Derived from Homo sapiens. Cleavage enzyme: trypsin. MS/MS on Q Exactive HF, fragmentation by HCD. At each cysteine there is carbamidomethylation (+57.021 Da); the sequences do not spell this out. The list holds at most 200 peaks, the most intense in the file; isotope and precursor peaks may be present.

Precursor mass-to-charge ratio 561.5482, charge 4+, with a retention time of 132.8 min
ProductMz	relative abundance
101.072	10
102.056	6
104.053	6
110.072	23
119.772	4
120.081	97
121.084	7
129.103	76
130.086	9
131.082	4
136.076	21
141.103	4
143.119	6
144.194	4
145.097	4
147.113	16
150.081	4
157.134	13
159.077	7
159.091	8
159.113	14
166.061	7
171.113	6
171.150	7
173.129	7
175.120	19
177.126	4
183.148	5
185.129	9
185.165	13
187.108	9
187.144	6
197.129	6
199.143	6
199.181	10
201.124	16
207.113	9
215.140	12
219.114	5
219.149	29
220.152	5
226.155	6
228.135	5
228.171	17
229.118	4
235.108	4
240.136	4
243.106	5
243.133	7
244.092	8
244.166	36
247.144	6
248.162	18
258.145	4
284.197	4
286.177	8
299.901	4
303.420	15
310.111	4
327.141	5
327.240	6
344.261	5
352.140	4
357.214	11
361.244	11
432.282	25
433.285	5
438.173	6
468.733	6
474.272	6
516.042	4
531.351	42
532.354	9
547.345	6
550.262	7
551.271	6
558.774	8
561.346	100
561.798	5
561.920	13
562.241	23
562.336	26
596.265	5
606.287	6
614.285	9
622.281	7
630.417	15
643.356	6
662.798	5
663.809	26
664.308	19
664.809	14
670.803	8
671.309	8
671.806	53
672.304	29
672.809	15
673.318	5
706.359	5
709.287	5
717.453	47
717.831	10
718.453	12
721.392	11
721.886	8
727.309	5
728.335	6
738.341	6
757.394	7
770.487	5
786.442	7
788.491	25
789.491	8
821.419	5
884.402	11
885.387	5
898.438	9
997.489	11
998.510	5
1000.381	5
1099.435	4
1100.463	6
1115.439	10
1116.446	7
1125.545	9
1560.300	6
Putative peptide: no reliable match